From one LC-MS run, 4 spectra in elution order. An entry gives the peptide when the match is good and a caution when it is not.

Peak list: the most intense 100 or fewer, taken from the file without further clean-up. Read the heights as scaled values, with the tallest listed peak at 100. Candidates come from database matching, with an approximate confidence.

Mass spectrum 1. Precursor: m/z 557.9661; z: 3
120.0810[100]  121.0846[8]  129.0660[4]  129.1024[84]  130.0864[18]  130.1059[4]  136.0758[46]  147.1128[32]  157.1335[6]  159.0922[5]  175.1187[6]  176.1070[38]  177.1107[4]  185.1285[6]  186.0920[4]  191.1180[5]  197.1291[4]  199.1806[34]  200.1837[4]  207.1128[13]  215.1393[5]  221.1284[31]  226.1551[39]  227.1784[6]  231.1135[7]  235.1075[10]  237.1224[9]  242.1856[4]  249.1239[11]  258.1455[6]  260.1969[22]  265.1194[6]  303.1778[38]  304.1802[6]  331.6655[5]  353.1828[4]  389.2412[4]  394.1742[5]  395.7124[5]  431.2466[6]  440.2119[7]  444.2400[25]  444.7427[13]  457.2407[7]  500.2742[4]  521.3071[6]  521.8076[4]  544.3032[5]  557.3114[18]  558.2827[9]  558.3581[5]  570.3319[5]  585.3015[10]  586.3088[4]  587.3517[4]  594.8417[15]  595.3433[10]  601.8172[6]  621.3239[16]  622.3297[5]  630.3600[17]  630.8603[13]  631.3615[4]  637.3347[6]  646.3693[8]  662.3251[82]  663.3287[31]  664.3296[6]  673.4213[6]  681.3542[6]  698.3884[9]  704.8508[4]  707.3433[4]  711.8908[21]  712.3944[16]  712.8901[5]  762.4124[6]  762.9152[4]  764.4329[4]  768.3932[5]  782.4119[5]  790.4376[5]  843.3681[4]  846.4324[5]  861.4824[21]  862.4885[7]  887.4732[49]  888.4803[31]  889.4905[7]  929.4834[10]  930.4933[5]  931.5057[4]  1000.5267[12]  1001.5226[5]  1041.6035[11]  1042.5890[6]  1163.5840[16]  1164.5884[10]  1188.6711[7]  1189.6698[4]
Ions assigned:
  120.0810 F immonium
  121.0846 F immonium M+1
  129.1024 y(1)-18
  130.0864 y(1)-17
  130.1059 y(1)-18 M+1
  136.0758 Y immonium
  147.1128 y(1)
  221.1284 a(2)
  231.1135 b(2)-18
  242.1856 y(2)-18
  249.1239 b(2)
  260.1969 y(2)
  389.2412 y(3)
  394.1742 b(3)-18
  521.3071 y(10)^2
  521.8076 y(10)^2 M+1
  594.8417 y(11)^2
  595.3433 y(11)^2 M+1
  630.3600 y(12)^2
  630.8603 y(12)^2 M+1
  631.3615 y(12)^2 M+2
  711.8908 y(13)^2
  712.3944 y(13)^2 M+1
  712.8901 y(13)^2 M+2
  762.4124 y(14)^2
  762.9152 y(14)^2 M+1
  1041.6035 y(10)
  1188.6711 y(11)
  1189.6698 y(11) M+1
Best match: FTYAFGSARPIAEIK at M+1
Estimated probability: 99%
PTMs: none
Cleavages seen: 8 of 14

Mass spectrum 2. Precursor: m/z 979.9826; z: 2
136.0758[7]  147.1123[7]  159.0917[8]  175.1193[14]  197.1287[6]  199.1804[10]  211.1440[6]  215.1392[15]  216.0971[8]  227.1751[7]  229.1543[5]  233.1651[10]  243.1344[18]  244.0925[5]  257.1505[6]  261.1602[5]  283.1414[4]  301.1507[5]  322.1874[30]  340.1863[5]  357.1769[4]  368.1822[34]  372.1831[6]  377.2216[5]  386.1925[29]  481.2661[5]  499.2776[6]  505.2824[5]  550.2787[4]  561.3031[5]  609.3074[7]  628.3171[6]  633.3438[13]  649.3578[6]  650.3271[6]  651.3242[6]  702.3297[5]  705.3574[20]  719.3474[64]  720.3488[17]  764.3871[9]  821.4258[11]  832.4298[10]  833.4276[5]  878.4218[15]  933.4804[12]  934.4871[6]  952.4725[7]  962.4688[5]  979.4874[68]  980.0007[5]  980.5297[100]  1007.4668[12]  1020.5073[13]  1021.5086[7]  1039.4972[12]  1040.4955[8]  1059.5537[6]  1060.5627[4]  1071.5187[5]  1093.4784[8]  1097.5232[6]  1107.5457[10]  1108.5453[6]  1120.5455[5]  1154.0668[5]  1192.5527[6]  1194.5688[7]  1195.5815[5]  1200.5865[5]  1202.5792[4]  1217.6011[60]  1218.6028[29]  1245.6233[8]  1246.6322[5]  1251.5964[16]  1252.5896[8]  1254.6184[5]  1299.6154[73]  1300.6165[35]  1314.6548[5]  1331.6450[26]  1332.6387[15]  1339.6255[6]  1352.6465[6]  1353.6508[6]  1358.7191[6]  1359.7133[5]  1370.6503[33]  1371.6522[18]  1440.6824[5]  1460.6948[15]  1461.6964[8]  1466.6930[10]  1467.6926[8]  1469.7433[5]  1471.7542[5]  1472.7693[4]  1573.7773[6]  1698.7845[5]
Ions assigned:
  147.1123 y(1)
  215.1392 a(2)
  229.1543 y(2)-17
  243.1344 b(2)
  340.1863 internal-PLE
  357.1769 internal-LEN
  368.1822 b(3)-18
  377.2216 y(3)
  386.1925 b(3)
  481.2661 b(4)-18
  499.2776 b(4)
  505.2824 y(4)
  609.3074 y(11)^2
  628.3171 b(5)
  633.3438 y(6)
  764.3871 y(7)
  878.4218 y(8)
  1007.4668 y(9)
  1120.5455 y(10)
  1200.5865 y(11)-17
  1217.6011 y(11)
  1218.6028 y(11) M+1
  1331.6450 y(12)
  1332.6387 y(12) M+1
  1460.6948 y(13)
  1461.6964 y(13) M+1
  1573.7773 y(14)
Best match: EIE[+14.0157]LENPLENMGAQMVK
Estimated probability: 85%
PTMs: methylation on E3
Cleavages seen: 13 of 16

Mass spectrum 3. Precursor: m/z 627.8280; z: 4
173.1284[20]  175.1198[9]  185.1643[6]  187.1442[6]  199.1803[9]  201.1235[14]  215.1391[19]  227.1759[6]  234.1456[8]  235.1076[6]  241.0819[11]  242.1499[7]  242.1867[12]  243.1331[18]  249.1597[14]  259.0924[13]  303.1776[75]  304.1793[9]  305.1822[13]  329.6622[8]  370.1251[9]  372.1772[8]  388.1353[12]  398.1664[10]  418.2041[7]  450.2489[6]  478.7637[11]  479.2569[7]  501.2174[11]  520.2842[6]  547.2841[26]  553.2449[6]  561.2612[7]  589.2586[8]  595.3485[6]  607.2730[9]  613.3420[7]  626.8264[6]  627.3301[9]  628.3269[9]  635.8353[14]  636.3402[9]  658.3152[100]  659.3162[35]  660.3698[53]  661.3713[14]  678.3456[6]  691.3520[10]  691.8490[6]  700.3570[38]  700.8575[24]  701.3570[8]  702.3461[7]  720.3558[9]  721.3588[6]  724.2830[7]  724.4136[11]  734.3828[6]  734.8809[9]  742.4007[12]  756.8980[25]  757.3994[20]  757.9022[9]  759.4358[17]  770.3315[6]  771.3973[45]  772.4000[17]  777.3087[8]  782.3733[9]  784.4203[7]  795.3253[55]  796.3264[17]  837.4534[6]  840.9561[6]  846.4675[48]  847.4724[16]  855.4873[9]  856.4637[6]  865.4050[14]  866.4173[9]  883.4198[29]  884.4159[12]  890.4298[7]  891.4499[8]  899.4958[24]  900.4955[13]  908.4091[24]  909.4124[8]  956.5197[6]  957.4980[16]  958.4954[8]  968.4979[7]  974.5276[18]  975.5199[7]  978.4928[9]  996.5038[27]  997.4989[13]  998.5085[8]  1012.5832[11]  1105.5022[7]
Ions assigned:
  175.1198 y(1)
  187.1442 internal-TL-28
  199.1803 internal-LI-28
  215.1391 internal-TL
  227.1759 internal-LI
  241.0819 internal-EE-18
  242.1867 internal-LK
  243.1331 internal-IE
  249.1597 a(2)
  259.0924 internal-EE
  303.1776 y(2)
  304.1793 y(2) M+1
  329.6622 y(5)^2
  370.1251 internal-EEE-18
  372.1772 internal-IEE
  388.1353 internal-EEE
  418.2041 y(3)
  450.2489 y(7)^2
  501.2174 internal-IEEE
  561.2612 y(4)
  635.8353 y(10)^2
  636.3402 y(10)^2 M+1
  658.3152 y(5)
  659.3162 y(5) M+1
  691.3520 y(11)-18^2
  691.8490 y(11)-18^2 M+1
  700.3570 y(11)^2
  700.8575 y(11)^2 M+1
  701.3570 y(11)^2 M+2
  756.8980 y(12)^2
  757.3994 y(12)^2 M+1
  757.9022 y(12)^2 M+2
  771.3973 y(6)
  772.4000 y(6) M+1
  782.3733 b(6)
  865.4050 b(7)-18
  883.4198 b(7)
  884.4159 b(7) M+1
  899.4958 y(7)
  900.4955 y(7) M+1
  974.5276 b(16)^2
  978.4928 b(8)-18
  996.5038 b(8)
  997.4989 b(8) M+1
  998.5085 b(8) M+2
  1012.5832 y(8)
Best match: IYKDFDTLIEEELKLPE[+14.0157]DQR
Estimated probability: 85%
PTMs: methylation on E17
Cleavages seen: 13 of 19

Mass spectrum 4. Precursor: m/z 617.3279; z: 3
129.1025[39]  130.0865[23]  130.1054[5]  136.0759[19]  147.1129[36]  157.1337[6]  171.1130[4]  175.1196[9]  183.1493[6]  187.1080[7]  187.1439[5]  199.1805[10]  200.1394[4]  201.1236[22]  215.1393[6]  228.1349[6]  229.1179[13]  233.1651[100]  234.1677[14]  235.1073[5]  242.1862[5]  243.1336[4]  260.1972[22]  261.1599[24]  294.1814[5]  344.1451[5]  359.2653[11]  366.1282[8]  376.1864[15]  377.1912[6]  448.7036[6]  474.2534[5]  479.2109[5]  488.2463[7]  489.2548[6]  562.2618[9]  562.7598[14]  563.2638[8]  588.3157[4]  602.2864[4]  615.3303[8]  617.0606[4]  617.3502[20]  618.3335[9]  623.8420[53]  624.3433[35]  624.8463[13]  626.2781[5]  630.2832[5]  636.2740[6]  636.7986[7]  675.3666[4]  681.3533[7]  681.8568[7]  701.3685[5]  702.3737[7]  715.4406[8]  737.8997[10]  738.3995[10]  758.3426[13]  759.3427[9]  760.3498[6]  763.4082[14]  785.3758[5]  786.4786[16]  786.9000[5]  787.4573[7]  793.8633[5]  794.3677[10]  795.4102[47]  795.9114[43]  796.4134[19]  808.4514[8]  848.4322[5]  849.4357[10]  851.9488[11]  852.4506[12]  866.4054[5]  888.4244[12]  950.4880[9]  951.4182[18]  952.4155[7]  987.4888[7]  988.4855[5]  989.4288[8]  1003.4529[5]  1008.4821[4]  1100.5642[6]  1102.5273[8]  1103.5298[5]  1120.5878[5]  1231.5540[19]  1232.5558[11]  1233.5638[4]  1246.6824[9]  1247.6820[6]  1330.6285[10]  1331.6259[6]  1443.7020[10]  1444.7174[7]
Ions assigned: none
Best match: unknown

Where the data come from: The sample comes from Maribacter sp. MAR_2009_72. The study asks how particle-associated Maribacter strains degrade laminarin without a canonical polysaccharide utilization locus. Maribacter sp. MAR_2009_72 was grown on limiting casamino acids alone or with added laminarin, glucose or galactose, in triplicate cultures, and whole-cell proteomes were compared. Enzymatic digestion was performed using trypsin. The mass spectrometer used was Q Exactive HF, with HCD as the fragmentation method.